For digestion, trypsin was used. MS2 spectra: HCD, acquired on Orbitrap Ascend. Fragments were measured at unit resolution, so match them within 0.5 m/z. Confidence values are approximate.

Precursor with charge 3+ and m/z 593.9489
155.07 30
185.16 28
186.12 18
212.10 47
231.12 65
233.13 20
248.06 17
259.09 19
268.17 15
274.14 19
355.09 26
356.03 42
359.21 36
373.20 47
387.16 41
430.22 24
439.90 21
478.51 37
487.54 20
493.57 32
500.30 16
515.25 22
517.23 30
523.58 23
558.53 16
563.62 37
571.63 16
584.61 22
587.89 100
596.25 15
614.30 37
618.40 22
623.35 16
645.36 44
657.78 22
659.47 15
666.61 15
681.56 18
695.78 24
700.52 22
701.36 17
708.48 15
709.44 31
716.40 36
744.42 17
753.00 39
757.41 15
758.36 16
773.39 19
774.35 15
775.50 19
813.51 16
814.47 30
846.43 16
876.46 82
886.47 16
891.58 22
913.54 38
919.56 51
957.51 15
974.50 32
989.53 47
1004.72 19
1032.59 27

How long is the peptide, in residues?
Length: 16 residues.

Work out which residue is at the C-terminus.
Lysine [K].

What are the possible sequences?
1. QFNYTHIC[+57.0215]AGASAFGK[+8.0142] (confident)

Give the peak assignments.
155.07 is y1+; 212.10 is y2+; 248.06 is a2+; 259.09 is b2-NH3+ or y5++; 359.21 is y3+; 430.22 is y4+; 500.30 is y5-NH3+; 517.23 is y5+; 563.62 is y11++; 614.30 is y12++; 623.35 is b11-H2O++; 645.36 is y7+; 695.78 is y13++; 716.40 is y8+; 753.00 is y14++; 773.39 is b6-H2O+; 813.51 is b15++; 876.46 is y9+; 886.47 is b7-H2O+; 989.53 is y10+